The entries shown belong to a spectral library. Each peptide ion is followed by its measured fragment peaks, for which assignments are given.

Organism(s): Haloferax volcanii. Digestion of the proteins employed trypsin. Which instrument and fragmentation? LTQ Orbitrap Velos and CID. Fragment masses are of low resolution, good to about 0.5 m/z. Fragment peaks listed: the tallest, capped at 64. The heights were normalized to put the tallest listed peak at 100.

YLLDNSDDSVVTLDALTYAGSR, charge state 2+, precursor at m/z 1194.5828
pico m/z 553.33, int. 8 <y(5)>
pico m/z 654.37, int. 23 <y(6)>
pico m/z 655.40, int. 6 <y(6) M+1>
pico m/z 767.56, int. 11 <y(7)>
pico m/z 838.50, int. 19 <y(8)>
pico m/z 839.56, int. 8 <y(8) M+1>
pico m/z 918.42, int. 5 <b(8)-H2O>
pico m/z 935.75, int. 5
pico m/z 936.50, int. 6
pico m/z 953.54, int. 70 <y(9)>
pico m/z 954.54, int. 27 <y(9) M+1>
pico m/z 1009.58, int. 6
pico m/z 1045.29, int. 6
pico m/z 1048.37, int. 5
pico m/z 1056.83, int. 13 <y(20)^2+>
pico m/z 1066.63, int. 24 <y(10)>
pico m/z 1067.59, int. 6 <y(10) M+1>
pico m/z 1087.53, int. 7
pico m/z 1105.60, int. 10 <b(10)-NH3>
pico m/z 1106.84, int. 5
pico m/z 1108.27, int. 5
pico m/z 1121.92, int. 6
pico m/z 1122.72, int. 8 <b(10)>
pico m/z 1149.94, int. 5
pico m/z 1163.49, int. 11
pico m/z 1164.80, int. 6
pico m/z 1167.70, int. 100 <y(11)>
pico m/z 1168.70, int. 29 <y(11) M+1>
pico m/z 1172.90, int. 9
pico m/z 1175.09, int. 5
pico m/z 1176.97, int. 14
pico m/z 1177.98, int. 9
pico m/z 1179.16, int. 5
pico m/z 1204.61, int. 5 <b(11)-NH3>
pico m/z 1209.30, int. 5
pico m/z 1221.02, int. 6
pico m/z 1221.79, int. 9 <b(11)>
pico m/z 1248.72, int. 5 <y(12)-H2O>
pico m/z 1266.81, int. 58 <y(12)>
pico m/z 1267.77, int. 22 <y(12) M+1>
pico m/z 1304.64, int. 6 <b(12)-H2O>
pico m/z 1322.81, int. 5 <b(12)>
pico m/z 1365.75, int. 13 <y(13)>
pico m/z 1366.95, int. 5
pico m/z 1400.80, int. 7
pico m/z 1417.76, int. 8 <b(13)-H2O>
pico m/z 1418.81, int. 8 <b(13)-NH3>
pico m/z 1435.73, int. 9 <b(13)>
pico m/z 1436.76, int. 7 <b(13) M+1>
pico m/z 1452.82, int. 16 <y(14)>
pico m/z 1453.87, int. 13 <y(14) M+1>
pico m/z 1550.75, int. 10 <b(14)>
pico m/z 1551.70, int. 5 <b(14) M+1>
pico m/z 1567.87, int. 15 <y(15)>
pico m/z 1569.04, int. 10 <y(15) M+1>
pico m/z 1621.84, int. 6 <b(15)>
pico m/z 1682.95, int. 6 <y(16)>
pico m/z 1683.87, int. 8
pico m/z 1699.09, int. 6
pico m/z 1717.58, int. 7
pico m/z 1735.08, int. 8 <b(16)>
pico m/z 1770.97, int. 5
pico m/z 1884.04, int. 7 <y(18)>
pico m/z 1998.95, int. 5
Estimated probability: 99%